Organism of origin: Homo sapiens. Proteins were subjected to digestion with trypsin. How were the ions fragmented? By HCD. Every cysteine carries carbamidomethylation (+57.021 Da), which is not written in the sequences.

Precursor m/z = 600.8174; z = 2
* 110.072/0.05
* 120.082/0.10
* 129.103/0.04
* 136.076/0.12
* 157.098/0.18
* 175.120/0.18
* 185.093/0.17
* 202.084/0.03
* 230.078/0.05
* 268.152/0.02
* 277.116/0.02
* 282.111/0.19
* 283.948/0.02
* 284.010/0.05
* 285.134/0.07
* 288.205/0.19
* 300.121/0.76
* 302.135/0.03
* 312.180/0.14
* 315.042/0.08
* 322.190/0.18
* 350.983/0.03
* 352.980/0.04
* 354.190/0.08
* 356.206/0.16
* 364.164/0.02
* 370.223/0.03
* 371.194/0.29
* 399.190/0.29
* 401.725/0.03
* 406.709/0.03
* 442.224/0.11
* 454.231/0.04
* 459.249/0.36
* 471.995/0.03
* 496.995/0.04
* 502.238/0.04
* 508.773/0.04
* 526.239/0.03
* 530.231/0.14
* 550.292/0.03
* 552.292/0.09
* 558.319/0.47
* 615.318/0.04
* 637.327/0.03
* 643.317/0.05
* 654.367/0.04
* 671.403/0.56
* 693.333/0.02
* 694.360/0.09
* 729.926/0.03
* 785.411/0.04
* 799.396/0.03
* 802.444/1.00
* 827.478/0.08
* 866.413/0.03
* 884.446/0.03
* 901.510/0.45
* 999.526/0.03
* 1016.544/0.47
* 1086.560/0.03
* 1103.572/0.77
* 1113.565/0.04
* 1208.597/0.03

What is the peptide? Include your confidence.
PSDVMLVHFR, 0.99

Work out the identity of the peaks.
110.072 (Imm-H), 120.082 (Imm-F), 157.098 (a2+), 175.120 (y1+), 185.093 (b2+), 282.111 (b3-H2O+), 300.121 (b3+), 302.135 (internal-SDV), 322.190 (y2+), 371.194 (a4+), 399.190 (b4+), 401.725 (y6++), 442.224 (y3-NH3+), 459.249 (y3+), 502.238 (a5+), 508.773 (y8++), 530.231 (b5+), 552.292 (y9++), 558.319 (y4+), 615.318 (a6+), 643.317 (b6+), 671.403 (y5+), 785.411 (y6-NH3+), 802.444 (y6+), 901.510 (y7+), 1016.544 (y8+), 1103.572 (y9+)

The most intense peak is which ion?
The peak at m/z 802.444 comes from y6+, that is, the last 6 residues (MLVHFR), charge 1+.